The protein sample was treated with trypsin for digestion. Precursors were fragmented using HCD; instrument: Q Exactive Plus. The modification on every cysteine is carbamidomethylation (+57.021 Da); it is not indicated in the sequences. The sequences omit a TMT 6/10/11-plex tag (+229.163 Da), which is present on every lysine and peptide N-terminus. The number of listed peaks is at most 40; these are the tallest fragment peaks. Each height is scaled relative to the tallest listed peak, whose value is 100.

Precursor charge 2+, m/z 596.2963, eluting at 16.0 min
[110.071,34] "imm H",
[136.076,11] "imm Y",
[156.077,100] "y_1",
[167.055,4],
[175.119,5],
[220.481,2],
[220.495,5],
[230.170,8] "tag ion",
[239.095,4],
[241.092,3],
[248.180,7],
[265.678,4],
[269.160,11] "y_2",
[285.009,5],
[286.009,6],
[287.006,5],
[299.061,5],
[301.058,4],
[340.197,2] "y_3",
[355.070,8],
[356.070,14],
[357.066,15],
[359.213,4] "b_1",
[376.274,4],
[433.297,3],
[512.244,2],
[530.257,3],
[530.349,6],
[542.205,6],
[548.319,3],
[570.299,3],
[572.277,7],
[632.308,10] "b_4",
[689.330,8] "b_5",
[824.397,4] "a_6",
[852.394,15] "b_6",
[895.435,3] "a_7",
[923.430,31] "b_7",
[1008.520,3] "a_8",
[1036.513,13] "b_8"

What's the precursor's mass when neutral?
Applying (m/z − 1.00728) × 2 yields 1190.578 Da.

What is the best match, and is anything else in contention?
#1 ETGDGYAIH (0.99)

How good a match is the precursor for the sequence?
Computed m/z 596.2958, giving +0.8 ppm error.

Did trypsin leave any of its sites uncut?
Count: 0.

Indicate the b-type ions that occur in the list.
b1, b4, b5, b6, b7 and b8.